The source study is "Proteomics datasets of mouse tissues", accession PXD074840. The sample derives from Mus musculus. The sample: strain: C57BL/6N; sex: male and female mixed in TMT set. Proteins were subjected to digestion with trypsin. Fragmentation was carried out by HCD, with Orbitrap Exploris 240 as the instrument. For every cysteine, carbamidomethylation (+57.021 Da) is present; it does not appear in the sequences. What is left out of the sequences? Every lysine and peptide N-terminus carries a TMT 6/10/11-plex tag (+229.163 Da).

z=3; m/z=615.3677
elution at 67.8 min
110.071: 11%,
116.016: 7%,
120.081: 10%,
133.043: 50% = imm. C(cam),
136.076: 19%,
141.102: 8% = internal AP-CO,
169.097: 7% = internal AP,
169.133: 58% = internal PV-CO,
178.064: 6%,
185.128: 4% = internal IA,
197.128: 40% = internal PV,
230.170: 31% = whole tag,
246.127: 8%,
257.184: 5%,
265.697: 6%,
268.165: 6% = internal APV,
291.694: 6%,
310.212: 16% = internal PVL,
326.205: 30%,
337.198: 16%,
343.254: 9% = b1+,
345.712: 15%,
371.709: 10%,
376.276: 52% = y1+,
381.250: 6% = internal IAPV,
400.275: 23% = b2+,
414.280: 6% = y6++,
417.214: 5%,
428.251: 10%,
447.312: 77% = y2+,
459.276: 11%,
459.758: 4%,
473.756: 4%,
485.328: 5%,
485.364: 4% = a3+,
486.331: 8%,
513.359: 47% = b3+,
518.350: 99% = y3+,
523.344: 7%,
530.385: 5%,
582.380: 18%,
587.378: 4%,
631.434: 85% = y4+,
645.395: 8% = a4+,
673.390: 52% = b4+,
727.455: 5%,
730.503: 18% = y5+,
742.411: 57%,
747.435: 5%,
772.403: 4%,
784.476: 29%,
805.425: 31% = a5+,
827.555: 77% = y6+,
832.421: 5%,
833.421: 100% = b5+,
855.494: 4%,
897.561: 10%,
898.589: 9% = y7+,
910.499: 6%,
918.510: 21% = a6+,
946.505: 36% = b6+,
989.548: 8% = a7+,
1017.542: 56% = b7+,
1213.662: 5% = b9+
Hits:
  IGLCCIAPVLAAK, probability 99%
Molecular formula: C77[13C]8H148N18[15N]2O20S2 | Theoretical neutral mass: 1843.0829 Da | Mass error: -0.9 ppm | Share of listed intensity explained: 75% | Bonds covered: 12 of 12 | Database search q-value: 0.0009 | Protein match: Glutamine amidotransferase-like class 1 domain-containing protein 3, mitochondrial (Gatd3, Q9D172) | Location: 171-183 | Taxon: Mus musculus | Precursor neutral mass: 1843.081 Da | Cleavage: one end was not made by the enzyme